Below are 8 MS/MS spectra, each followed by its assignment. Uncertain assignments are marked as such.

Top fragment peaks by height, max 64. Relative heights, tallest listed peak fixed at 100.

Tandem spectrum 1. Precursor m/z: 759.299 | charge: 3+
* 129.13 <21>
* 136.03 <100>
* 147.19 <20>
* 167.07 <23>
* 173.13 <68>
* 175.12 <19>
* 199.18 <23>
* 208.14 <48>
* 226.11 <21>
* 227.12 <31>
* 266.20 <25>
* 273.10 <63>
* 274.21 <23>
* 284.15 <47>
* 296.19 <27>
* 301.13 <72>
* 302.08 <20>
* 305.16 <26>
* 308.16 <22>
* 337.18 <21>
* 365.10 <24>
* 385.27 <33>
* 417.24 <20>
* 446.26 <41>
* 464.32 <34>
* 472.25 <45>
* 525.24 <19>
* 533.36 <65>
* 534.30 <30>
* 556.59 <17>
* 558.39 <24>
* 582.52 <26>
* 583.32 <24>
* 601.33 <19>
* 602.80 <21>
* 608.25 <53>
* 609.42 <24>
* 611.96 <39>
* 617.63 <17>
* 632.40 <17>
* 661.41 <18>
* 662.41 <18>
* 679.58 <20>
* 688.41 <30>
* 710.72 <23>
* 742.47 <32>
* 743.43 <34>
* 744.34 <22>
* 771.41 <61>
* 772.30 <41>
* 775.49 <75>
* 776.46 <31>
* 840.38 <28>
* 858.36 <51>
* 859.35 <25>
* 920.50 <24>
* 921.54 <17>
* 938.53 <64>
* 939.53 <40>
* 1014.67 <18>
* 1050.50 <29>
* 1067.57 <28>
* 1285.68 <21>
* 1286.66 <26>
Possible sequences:
1. HYYSGYSSS[Phospho]PEYSSESTHK, moderate
2. HYYSGYSS[Phospho]SPEYSSESTHK, very weak
Protein: Protein phosphatase 1 regulatory subunit 29 (Elfn2, Q68FM6)
Interpreted peaks, taking the likeliest candidate:
* 129.13 <21> y1-H2O
* 136.03 <100> imm. Y
* 147.19 <20> y1
* 167.07 <23> unknown
* 173.13 <68> unknown
* 175.12 <19> unknown
* 199.18 <23> unknown
* 208.14 <48> unknown
* 226.11 <21> unknown
* 227.12 <31> unknown
* 266.20 <25> y2-H2O
* 273.10 <63> a2
* 274.21 <23> unknown
* 284.15 <47> y2
* 296.19 <27> unknown
* 301.13 <72> b2
* 302.08 <20> unknown
* 305.16 <26> unknown
* 308.16 <22> unknown
* 337.18 <21> unknown
* 365.10 <24> unknown
* 385.27 <33> y3
* 417.24 <20> unknown
* 446.26 <41> b3-H2O
* 464.32 <34> b3
* 472.25 <45> y4
* 525.24 <19> y9-H2O²⁺
* 533.36 <65> unknown
* 534.30 <30> unknown
* 556.59 <17> b9²⁺ or b10-H3PO4²⁺
* 558.39 <24> unknown
* 582.52 <26> unknown
* 583.32 <24> unknown
* 601.33 <19> y5
* 602.80 <21> unknown
* 608.25 <53> b5
* 609.42 <24> b5 isotope
* 611.96 <39> unknown
* 617.63 <17> unknown
* 632.40 <17> unknown
* 661.41 <18> unknown
* 662.41 <18> unknown
* 679.58 <20> unknown
* 688.41 <30> y6
* 710.72 <23> b18³⁺
* 742.47 <32> b12-H2O²⁺
* 743.43 <34> unknown
* 744.34 <22> unknown
* 771.41 <61> b6
* 772.30 <41> unknown
* 775.49 <75> y7
* 776.46 <31> y7 isotope
* 840.38 <28> b7-H2O
* 858.36 <51> b7
* 859.35 <25> b7 isotope
* 920.50 <24> y8-H2O
* 921.54 <17> y8-H2O isotope
* 938.53 <64> y8
* 939.53 <40> y8 isotope
* 1014.67 <18> unknown
* 1050.50 <29> y9-NH3
* 1067.57 <28> y9
* 1285.68 <21> unknown
* 1286.66 <26> unknown

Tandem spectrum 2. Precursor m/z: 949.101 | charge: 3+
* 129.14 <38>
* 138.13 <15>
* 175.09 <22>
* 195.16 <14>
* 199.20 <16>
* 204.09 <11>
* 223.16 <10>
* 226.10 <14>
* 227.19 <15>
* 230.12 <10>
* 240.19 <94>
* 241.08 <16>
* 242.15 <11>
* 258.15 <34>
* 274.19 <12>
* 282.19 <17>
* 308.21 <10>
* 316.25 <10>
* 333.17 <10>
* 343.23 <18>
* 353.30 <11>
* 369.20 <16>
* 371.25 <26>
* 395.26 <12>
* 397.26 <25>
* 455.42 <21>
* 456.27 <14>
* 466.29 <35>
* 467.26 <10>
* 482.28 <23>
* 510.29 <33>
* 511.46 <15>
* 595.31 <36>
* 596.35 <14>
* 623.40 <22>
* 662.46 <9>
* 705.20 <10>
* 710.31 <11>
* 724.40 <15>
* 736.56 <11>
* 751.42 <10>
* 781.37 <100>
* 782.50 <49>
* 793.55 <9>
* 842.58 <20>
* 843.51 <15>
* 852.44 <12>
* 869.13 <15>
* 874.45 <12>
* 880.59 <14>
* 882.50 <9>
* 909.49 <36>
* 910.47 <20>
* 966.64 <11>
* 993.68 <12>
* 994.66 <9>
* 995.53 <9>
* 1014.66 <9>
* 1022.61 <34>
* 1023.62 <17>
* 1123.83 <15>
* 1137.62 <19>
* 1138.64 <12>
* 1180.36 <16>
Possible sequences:
1. GSIILDSGHLS[Phospho]TASSSDDLKGEEGSFR, weak
2. GSIILDSGHLSTASSS[Phospho]DDLKGEEGSFR, very weak
3. GSIILDSGHLSTAS[Phospho]SSDDLKGEEGSFR, very weak
4. GSIILDSGHLST[Phospho]ASSSDDLKGEEGSFR, very weak
Protein: Unconventional myosin-XVIIIa (Myo18a, Q9JMH9)
Interpreted peaks, taking the likeliest candidate:
* 129.14 <38> unknown
* 138.13 <15> unknown
* 175.09 <22> y1
* 195.16 <14> unknown
* 199.20 <16> unknown
* 204.09 <11> unknown
* 223.16 <10> unknown
* 226.10 <14> unknown
* 227.19 <15> unknown
* 230.12 <10> a3
* 240.19 <94> b3-H2O
* 241.08 <16> unknown
* 242.15 <11> unknown
* 258.15 <34> b3
* 274.19 <12> unknown
* 282.19 <17> unknown
* 308.21 <10> unknown
* 316.25 <10> unknown
* 333.17 <10> unknown
* 343.23 <18> a4
* 353.30 <11> b4-H2O
* 369.20 <16> unknown
* 371.25 <26> b4
* 395.26 <12> unknown
* 397.26 <25> unknown
* 455.42 <21> y8²⁺
* 456.27 <14> unknown
* 466.29 <35> y4
* 467.26 <10> y4 isotope
* 482.28 <23> unknown
* 510.29 <33> unknown
* 511.46 <15> unknown
* 595.31 <36> y5
* 596.35 <14> y5 isotope
* 623.40 <22> unknown
* 662.46 <9> unknown
* 705.20 <10> unknown
* 710.31 <11> b14²⁺
* 724.40 <15> y6
* 736.56 <11> unknown
* 751.42 <10> unknown
* 781.37 <100> y7
* 782.50 <49> y7 isotope
* 793.55 <9> unknown
* 842.58 <20> unknown
* 843.51 <15> unknown
* 852.44 <12> a9
* 869.13 <15> unknown
* 874.45 <12> unknown
* 880.59 <14> b9
* 882.50 <9> unknown
* 909.49 <36> y8
* 910.47 <20> y8 isotope
* 966.64 <11> unknown
* 993.68 <12> b10
* 994.66 <9> b10 isotope
* 995.53 <9> unknown
* 1014.66 <9> unknown
* 1022.61 <34> y9
* 1023.62 <17> y9 isotope
* 1123.83 <15> unknown
* 1137.62 <19> y10
* 1138.64 <12> y10 isotope
* 1180.36 <16> unknown

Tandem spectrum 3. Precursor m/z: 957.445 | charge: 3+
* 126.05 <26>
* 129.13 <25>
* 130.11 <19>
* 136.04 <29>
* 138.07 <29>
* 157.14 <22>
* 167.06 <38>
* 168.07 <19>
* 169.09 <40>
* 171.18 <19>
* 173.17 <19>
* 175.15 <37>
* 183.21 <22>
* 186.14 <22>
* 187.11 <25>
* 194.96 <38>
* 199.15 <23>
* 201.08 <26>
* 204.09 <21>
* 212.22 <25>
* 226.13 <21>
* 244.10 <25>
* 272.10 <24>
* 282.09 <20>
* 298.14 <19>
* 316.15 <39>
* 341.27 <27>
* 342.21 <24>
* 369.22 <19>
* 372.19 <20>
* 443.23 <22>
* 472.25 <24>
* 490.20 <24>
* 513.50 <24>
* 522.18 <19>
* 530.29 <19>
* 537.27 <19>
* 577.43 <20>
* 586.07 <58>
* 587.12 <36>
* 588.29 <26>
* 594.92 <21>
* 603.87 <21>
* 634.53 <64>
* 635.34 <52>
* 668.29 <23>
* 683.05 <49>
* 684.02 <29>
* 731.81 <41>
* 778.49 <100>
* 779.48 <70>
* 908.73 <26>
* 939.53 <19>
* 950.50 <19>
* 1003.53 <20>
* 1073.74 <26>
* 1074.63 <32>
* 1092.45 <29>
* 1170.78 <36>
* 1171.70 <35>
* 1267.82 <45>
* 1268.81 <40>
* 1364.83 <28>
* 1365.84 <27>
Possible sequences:
1. SGDSSGSGSGGGGAAPAFPPPPES[Phospho]PPALRPK with an M+1 precursor, very strong
Modifications: phosphorylation on S24; Protein: Voltage-dependent calcium channel beta subunit-associated regulatory protein (Cbarp, Q66L44)
Interpreted peaks:
* 126.05 <26> unknown
* 129.13 <25> y1-H2O
* 130.11 <19> unknown
* 136.04 <29> unknown
* 138.07 <29> unknown
* 157.14 <22> unknown
* 167.06 <38> unknown
* 168.07 <19> unknown
* 169.09 <40> unknown
* 171.18 <19> unknown
* 173.17 <19> unknown
* 175.15 <37> unknown
* 183.21 <22> unknown
* 186.14 <22> unknown
* 187.11 <25> unknown
* 194.96 <38> unknown
* 199.15 <23> unknown
* 201.08 <26> y3²⁺
* 204.09 <21> unknown
* 212.22 <25> unknown
* 226.13 <21> unknown
* 244.10 <25> y2
* 272.10 <24> unknown
* 282.09 <20> unknown
* 298.14 <19> unknown
* 316.15 <39> unknown
* 341.27 <27> y6²⁺
* 342.21 <24> unknown
* 369.22 <19> unknown
* 372.19 <20> unknown
* 443.23 <22> unknown
* 472.25 <24> unknown
* 490.20 <24> unknown
* 513.50 <24> y4
* 522.18 <19> unknown
* 530.29 <19> unknown
* 537.27 <19> unknown
* 577.43 <20> unknown
* 586.07 <58> unknown
* 587.12 <36> unknown
* 588.29 <26> unknown
* 594.92 <21> unknown
* 603.87 <21> unknown
* 634.53 <64> y12-H3PO4²⁺
* 635.34 <52> unknown
* 668.29 <23> unknown
* 683.05 <49> y13-H3PO4²⁺
* 684.02 <29> unknown
* 731.81 <41> unknown
* 778.49 <100> y7
* 779.48 <70> unknown
* 908.73 <26> unknown
* 939.53 <19> unknown
* 950.50 <19> b13
* 1003.53 <20> b14-H2O
* 1073.74 <26> y10-H3PO4
* 1074.63 <32> y9
* 1092.45 <29> b15
* 1170.78 <36> y11-H3PO4
* 1171.70 <35> unknown
* 1267.82 <45> y12-H3PO4
* 1268.81 <40> unknown
* 1364.83 <28> y13-H3PO4
* 1365.84 <27> unknown

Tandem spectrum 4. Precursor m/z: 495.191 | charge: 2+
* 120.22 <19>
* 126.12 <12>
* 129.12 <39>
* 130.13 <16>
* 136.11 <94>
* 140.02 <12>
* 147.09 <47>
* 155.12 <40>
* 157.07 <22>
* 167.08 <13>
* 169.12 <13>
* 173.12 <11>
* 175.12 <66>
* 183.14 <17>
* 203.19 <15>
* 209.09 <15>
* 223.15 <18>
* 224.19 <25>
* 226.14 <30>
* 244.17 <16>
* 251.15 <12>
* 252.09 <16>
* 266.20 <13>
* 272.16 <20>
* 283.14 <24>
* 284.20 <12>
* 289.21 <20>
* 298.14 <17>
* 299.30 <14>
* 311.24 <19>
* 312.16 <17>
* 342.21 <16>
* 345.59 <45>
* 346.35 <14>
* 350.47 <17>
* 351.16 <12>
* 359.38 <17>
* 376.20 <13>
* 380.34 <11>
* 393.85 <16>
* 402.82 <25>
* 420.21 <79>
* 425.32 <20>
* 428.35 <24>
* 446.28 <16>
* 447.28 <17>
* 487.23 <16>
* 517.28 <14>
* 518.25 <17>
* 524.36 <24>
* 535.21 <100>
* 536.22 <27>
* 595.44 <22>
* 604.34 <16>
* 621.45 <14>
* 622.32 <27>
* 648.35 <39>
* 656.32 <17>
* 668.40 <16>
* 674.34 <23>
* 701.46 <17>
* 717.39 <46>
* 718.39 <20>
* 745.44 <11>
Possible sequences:
1. SS[Phospho]SLDMNR, very weak
2. SSS[Phospho]LDMNR, very weak
3. S[Phospho]SSLDMNR, very weak
Protein: RalBP1-associated Eps domain-containing protein 1 (Reps1, O54916)
Interpreted peaks, taking the likeliest candidate:
* 120.22 <19> unknown
* 126.12 <12> unknown
* 129.12 <39> unknown
* 130.13 <16> unknown
* 136.11 <94> unknown
* 140.02 <12> unknown
* 147.09 <47> unknown
* 155.12 <40> unknown
* 157.07 <22> b2-H3PO4 or y1-H2O
* 167.08 <13> unknown
* 169.12 <13> unknown
* 173.12 <11> unknown
* 175.12 <66> y1
* 183.14 <17> unknown
* 203.19 <15> unknown
* 209.09 <15> unknown
* 223.15 <18> unknown
* 224.19 <25> unknown
* 226.14 <30> unknown
* 244.17 <16> b3-H3PO4
* 251.15 <12> unknown
* 252.09 <16> unknown
* 266.20 <13> unknown
* 272.16 <20> y2-NH3
* 283.14 <24> unknown
* 284.20 <12> unknown
* 289.21 <20> y2
* 298.14 <17> unknown
* 299.30 <14> unknown
* 311.24 <19> unknown
* 312.16 <17> unknown
* 342.21 <16> b3
* 345.59 <45> unknown
* 346.35 <14> unknown
* 350.47 <17> unknown
* 351.16 <12> unknown
* 359.38 <17> unknown
* 376.20 <13> unknown
* 380.34 <11> unknown
* 393.85 <16> unknown
* 402.82 <25> unknown
* 420.21 <79> y3
* 425.32 <20> unknown
* 428.35 <24> unknown
* 446.28 <16> prec-H3PO4²⁺
* 447.28 <17> unknown
* 487.23 <16> unknown
* 517.28 <14> unknown
* 518.25 <17> y4-NH3
* 524.36 <24> unknown
* 535.21 <100> y4
* 536.22 <27> y4 isotope
* 595.44 <22> unknown
* 604.34 <16> unknown
* 621.45 <14> unknown
* 622.32 <27> unknown
* 648.35 <39> y5
* 656.32 <17> unknown
* 668.40 <16> unknown
* 674.34 <23> unknown
* 701.46 <17> unknown
* 717.39 <46> b7-H3PO4
* 718.39 <20> b7-H3PO4 isotope
* 745.44 <11> unknown

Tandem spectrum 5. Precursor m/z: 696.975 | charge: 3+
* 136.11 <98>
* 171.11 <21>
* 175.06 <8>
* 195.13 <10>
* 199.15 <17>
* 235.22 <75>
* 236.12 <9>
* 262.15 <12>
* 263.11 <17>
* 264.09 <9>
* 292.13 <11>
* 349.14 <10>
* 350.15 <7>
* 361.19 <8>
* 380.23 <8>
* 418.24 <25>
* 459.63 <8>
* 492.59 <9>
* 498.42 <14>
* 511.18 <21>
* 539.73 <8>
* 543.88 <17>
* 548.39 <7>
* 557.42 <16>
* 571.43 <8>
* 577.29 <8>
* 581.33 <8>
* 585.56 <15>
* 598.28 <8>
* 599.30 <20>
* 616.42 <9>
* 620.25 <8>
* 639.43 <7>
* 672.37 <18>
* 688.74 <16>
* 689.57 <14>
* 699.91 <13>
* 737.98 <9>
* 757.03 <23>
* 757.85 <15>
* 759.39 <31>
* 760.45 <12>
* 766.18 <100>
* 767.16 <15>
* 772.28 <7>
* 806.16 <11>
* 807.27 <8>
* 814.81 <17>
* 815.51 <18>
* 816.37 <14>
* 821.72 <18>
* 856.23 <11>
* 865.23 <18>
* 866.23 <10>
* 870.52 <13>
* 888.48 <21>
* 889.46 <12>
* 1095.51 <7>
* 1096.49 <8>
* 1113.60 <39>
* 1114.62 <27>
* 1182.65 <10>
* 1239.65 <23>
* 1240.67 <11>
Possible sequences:
1. VYPTPGHGS[Phospho]PQESSSHVSR, very strong
Modifications: phosphorylation on S9; Protein: Protein FAM110B (Fam110b, Q8C739)
Interpreted peaks:
* 136.11 <98> imm. Y
* 171.11 <21> unknown
* 175.06 <8> y1
* 195.13 <10> unknown
* 199.15 <17> unknown
* 235.22 <75> a2
* 236.12 <9> unknown
* 262.15 <12> y2
* 263.11 <17> b2
* 264.09 <9> unknown
* 292.13 <11> unknown
* 349.14 <10> unknown
* 350.15 <7> unknown
* 361.19 <8> y3
* 380.23 <8> y7²⁺
* 418.24 <25> unknown
* 459.63 <8> y13-H3PO4³⁺
* 492.59 <9> y13³⁺
* 498.42 <14> y4
* 511.18 <21> unknown
* 539.73 <8> unknown
* 543.88 <17> y15³⁺
* 548.39 <7> y10-H2O²⁺
* 557.42 <16> y10²⁺
* 571.43 <8> unknown
* 577.29 <8> unknown
* 581.33 <8> unknown
* 585.56 <15> unknown
* 598.28 <8> unknown
* 599.30 <20> unknown
* 616.42 <9> unknown
* 620.25 <8> unknown
* 639.43 <7> unknown
* 672.37 <18> y6
* 688.74 <16> unknown
* 689.57 <14> unknown
* 699.91 <13> unknown
* 737.98 <9> y13²⁺
* 757.03 <23> unknown
* 757.85 <15> unknown
* 759.39 <31> y7
* 760.45 <12> y7 isotope
* 766.18 <100> y14²⁺ or y15-H3PO4²⁺
* 767.16 <15> unknown
* 772.28 <7> unknown
* 806.16 <11> unknown
* 807.27 <8> unknown
* 814.81 <17> y15²⁺
* 815.51 <18> unknown
* 816.37 <14> unknown
* 821.72 <18> unknown
* 856.23 <11> unknown
* 865.23 <18> unknown
* 866.23 <10> unknown
* 870.52 <13> unknown
* 888.48 <21> y8
* 889.46 <12> y8 isotope
* 1095.51 <7> y10-H2O
* 1096.49 <8> y10-NH3
* 1113.60 <39> y10
* 1114.62 <27> y10 isotope
* 1182.65 <10> unknown
* 1239.65 <23> y12-H3PO4
* 1240.67 <11> y12-H3PO4 isotope

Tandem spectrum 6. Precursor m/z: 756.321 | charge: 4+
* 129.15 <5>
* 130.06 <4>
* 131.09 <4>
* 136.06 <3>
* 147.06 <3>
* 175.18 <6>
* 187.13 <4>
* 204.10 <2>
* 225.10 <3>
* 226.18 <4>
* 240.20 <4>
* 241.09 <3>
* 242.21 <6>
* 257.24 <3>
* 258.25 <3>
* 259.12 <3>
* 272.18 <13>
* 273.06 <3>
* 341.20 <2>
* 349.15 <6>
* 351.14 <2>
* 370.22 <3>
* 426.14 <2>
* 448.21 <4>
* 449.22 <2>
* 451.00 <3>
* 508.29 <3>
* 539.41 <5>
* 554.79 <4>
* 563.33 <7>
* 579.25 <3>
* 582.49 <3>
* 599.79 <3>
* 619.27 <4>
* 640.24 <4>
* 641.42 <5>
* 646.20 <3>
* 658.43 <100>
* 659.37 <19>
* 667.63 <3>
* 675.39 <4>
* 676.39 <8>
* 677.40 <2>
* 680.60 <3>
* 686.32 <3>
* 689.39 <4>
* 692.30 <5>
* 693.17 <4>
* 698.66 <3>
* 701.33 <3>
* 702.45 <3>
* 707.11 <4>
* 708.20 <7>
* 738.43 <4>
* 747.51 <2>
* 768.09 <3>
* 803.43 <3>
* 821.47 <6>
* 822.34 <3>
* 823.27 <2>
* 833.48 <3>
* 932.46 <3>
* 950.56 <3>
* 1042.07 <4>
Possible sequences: unidentified

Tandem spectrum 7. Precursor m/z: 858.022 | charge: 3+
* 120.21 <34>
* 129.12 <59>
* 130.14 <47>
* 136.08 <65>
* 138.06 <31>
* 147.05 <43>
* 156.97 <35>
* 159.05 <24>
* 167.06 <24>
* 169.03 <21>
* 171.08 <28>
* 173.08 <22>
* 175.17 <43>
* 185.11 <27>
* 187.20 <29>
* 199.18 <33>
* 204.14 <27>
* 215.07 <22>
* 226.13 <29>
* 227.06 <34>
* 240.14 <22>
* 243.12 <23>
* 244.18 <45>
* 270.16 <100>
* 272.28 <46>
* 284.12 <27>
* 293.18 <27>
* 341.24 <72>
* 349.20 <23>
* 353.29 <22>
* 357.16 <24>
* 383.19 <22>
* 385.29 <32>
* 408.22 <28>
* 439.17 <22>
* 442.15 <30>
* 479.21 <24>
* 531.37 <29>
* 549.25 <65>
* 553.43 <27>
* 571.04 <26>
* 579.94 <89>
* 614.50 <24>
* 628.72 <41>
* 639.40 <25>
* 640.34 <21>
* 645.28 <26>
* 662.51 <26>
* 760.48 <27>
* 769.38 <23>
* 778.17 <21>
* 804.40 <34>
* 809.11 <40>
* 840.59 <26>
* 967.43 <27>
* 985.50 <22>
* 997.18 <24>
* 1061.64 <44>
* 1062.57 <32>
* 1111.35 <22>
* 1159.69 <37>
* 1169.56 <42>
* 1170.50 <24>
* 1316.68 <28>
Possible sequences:
1. KPGDGDSFYSDFPPGGSTNS[Phospho]ASSSK, moderate
2. KPGDGDSFYSDFPPGGS[Phospho]TNSASSSK, very weak
3. KPGDGDSFYSDFPPGGST[Phospho]NSASSSK, very weak
Protein: Disintegrin and metalloproteinase domain-containing protein 22 (Adam22, Q9R1V6)
Interpreted peaks, taking the likeliest candidate:
* 120.21 <34> imm. F
* 129.12 <59> y1-H2O
* 130.14 <47> unknown
* 136.08 <65> imm. Y
* 138.06 <31> unknown
* 147.05 <43> y1
* 156.97 <35> unknown
* 159.05 <24> unknown
* 167.06 <24> unknown
* 169.03 <21> unknown
* 171.08 <28> unknown
* 173.08 <22> unknown
* 175.17 <43> unknown
* 185.11 <27> unknown
* 187.20 <29> unknown
* 199.18 <33> unknown
* 204.14 <27> unknown
* 215.07 <22> unknown
* 226.13 <29> b2
* 227.06 <34> unknown
* 240.14 <22> y5²⁺
* 243.12 <23> unknown
* 244.18 <45> unknown
* 270.16 <100> unknown
* 272.28 <46> unknown
* 284.12 <27> unknown
* 293.18 <27> unknown
* 341.24 <72> unknown
* 349.20 <23> unknown
* 353.29 <22> unknown
* 357.16 <24> unknown
* 383.19 <22> unknown
* 385.29 <32> unknown
* 408.22 <28> y4
* 439.17 <22> unknown
* 442.15 <30> unknown
* 479.21 <24> y5
* 531.37 <29> y12-H3PO4²⁺
* 549.25 <65> unknown
* 553.43 <27> unknown
* 571.04 <26> unknown
* 579.94 <89> y13-H3PO4²⁺ or y12²⁺
* 614.50 <24> unknown
* 628.72 <41> y13²⁺
* 639.40 <25> b7-H2O
* 640.34 <21> unknown
* 645.28 <26> unknown
* 662.51 <26> y7-H3PO4
* 760.48 <27> y7
* 769.38 <23> unknown
* 778.17 <21> unknown
* 804.40 <34> b8
* 809.11 <40> unknown
* 840.59 <26> unknown
* 967.43 <27> b9
* 985.50 <22> unknown
* 997.18 <24> unknown
* 1061.64 <44> unknown
* 1062.57 <32> unknown
* 1111.35 <22> unknown
* 1159.69 <37> y12
* 1169.56 <42> b11
* 1170.50 <24> b11 isotope
* 1316.68 <28> b12

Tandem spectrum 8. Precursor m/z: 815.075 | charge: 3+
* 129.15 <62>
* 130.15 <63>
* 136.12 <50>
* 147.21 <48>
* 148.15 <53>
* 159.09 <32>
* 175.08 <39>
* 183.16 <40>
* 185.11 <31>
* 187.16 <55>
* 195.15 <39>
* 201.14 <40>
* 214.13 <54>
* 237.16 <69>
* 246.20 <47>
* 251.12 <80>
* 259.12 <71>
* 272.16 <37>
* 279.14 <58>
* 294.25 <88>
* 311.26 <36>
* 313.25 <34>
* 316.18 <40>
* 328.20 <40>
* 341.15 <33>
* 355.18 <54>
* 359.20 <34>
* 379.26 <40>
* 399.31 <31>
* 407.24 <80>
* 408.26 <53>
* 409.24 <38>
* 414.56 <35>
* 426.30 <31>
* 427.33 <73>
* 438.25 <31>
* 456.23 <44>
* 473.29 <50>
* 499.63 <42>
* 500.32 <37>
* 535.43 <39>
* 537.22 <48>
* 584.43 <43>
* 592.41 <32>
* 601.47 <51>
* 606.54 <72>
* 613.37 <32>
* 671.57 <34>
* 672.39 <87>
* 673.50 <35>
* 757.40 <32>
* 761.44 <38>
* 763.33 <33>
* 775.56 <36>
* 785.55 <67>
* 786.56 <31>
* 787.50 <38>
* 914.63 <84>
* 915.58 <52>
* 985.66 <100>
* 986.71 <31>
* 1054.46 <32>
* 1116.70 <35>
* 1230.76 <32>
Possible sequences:
1. VHGLPTTS[Phospho]PSGVNMAELAQQVVK, weak
2. VHGLPTT[Phospho]SPSGVNMAELAQQVVK, very weak
3. VHGLPT[Phospho]TSPSGVNMAELAQQVVK, very weak
4. VHGLPTTSPS[Phospho]GVNMAELAQQVVK, very weak
Protein: Transcription factor EB (Tfeb, Q9R210)
Interpreted peaks, taking the likeliest candidate:
* 129.15 <62> y1-H2O
* 130.15 <63> unknown
* 136.12 <50> unknown
* 147.21 <48> y1
* 148.15 <53> unknown
* 159.09 <32> unknown
* 175.08 <39> unknown
* 183.16 <40> unknown
* 185.11 <31> unknown
* 187.16 <55> unknown
* 195.15 <39> unknown
* 201.14 <40> unknown
* 214.13 <54> unknown
* 237.16 <69> b2
* 246.20 <47> y2
* 251.12 <80> unknown
* 259.12 <71> unknown
* 272.16 <37> unknown
* 279.14 <58> unknown
* 294.25 <88> b3
* 311.26 <36> unknown
* 313.25 <34> unknown
* 316.18 <40> unknown
* 328.20 <40> unknown
* 341.15 <33> unknown
* 355.18 <54> unknown
* 359.20 <34> unknown
* 379.26 <40> unknown
* 399.31 <31> unknown
* 407.24 <80> b4
* 408.26 <53> unknown
* 409.24 <38> unknown
* 414.56 <35> unknown
* 426.30 <31> unknown
* 427.33 <73> unknown
* 438.25 <31> unknown
* 456.23 <44> unknown
* 473.29 <50> y4
* 499.63 <42> unknown
* 500.32 <37> unknown
* 535.43 <39> unknown
* 537.22 <48> unknown
* 584.43 <43> unknown
* 592.41 <32> unknown
* 601.47 <51> y5
* 606.54 <72> unknown
* 613.37 <32> unknown
* 671.57 <34> unknown
* 672.39 <87> y6
* 673.50 <35> y6 isotope
* 757.40 <32> unknown
* 761.44 <38> unknown
* 763.33 <33> unknown
* 775.56 <36> unknown
* 785.55 <67> y7
* 786.56 <31> y7 isotope
* 787.50 <38> unknown
* 914.63 <84> y8
* 915.58 <52> y8 isotope
* 985.66 <100> y9
* 986.71 <31> y9 isotope
* 1054.46 <32> unknown
* 1116.70 <35> y10
* 1230.76 <32> y11

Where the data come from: This sample is of Mus musculus origin. Acquisition instrument: Orbitrap Fusion Lumos. Expect fragment mass errors of up to 0.5 m/z.